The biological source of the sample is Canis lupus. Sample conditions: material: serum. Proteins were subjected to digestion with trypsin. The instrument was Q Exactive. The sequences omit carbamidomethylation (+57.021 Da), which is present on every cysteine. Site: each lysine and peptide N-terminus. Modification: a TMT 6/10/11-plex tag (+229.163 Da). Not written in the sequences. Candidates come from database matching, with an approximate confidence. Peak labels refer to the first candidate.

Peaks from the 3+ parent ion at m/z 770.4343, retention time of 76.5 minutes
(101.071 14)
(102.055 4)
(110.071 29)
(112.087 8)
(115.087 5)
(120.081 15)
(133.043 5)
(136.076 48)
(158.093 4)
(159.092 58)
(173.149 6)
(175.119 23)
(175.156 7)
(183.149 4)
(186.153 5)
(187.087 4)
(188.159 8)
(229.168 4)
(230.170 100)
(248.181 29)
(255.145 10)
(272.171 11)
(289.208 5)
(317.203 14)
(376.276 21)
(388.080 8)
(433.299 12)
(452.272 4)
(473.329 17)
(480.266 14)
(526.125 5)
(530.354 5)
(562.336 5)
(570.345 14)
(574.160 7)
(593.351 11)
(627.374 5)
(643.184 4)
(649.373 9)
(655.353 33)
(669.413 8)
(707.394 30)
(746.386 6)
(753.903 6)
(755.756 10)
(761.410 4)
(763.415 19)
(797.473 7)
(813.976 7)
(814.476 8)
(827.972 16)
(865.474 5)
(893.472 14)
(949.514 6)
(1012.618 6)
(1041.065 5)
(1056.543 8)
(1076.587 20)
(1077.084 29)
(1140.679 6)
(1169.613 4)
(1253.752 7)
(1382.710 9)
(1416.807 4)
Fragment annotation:
| m/z | ion |
|---|---|
| 101.071 | imm(Q) |
| 112.087 | imm(R-NH3) |
| 136.076 | imm(Y) |
| 158.093 | y1-NH3 |
| 159.092 | imm(W) |
| 175.119 | y1 |
| 230.170 | whole tag |
| 255.145 | y2-NH3 |
| 272.171 | y2 |
| 289.208 | a1 |
| 317.203 | b1 |
| 452.272 | a2 |
| 480.266 | b2 |
| 593.351 | b3 |
| 627.374 | y9++ |
| 655.353 | y6 |
| 707.394 | b4 |
| 827.972 | b9++ |
| 865.474 | a5 |
| 893.472 | b5 |
| 1012.618 | y7 |
| 1056.543 | b6 |
| 1140.679 | y8 |
| 1169.613 | b7 |
| 1253.752 | y9 |
| 1416.807 | y10 |
Putative peptide: SYLNWYLQKPGQTPR
Certainty: 0.99
Modified residues: only the fixed ones
Cleavages seen: 11 of 14
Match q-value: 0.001
Measured neutral mass: 2308.281 Da
Order taken from the database: P10-T13